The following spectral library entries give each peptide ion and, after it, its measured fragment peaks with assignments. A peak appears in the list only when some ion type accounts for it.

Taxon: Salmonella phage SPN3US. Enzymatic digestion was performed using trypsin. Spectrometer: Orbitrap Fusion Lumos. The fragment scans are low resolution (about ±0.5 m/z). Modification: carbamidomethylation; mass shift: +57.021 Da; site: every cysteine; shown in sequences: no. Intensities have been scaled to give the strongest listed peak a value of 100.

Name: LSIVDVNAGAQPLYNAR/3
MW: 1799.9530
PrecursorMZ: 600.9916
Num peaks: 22
136.2 10 Imm-Y
173.2 9 a2
175.2 7 y1
201.1 14 b2
296.2 15 b3-H2O
314.2 16 b3
342.2 7 y3-H2O
360.2 12 y3
367.4 26 y6^2+
406.8 15 b8^2+
413.4 10 b4
523.4 22 y4
524.3 8 y4 M+1
528.3 9 b5
583.4 10 b12^2+
636.4 14 y5
733.5 100 y6
734.4 52 y6 M+1
741.5 8 b7
744.4 28 y14^2+
861.5 10 y7
989.6 10 y9
Est. probability: 99%

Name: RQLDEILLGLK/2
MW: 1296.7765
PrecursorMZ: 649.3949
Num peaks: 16
129.2 60 a1 or y1-H2O
147.2 78 y1
242.2 34 y2-H2O
243.2 80 y2-NH3
260.2 27 y2
317.2 53 y3
398.3 26 b3
430.3 40 y4
513.3 31 b4
543.4 27 y5
640.6 100 prec-H2O^2+
755.4 46 b6
868.5 62 b7
981.5 33 b8
1038.6 81 b9
1151.6 25 b10
Est. probability: 99%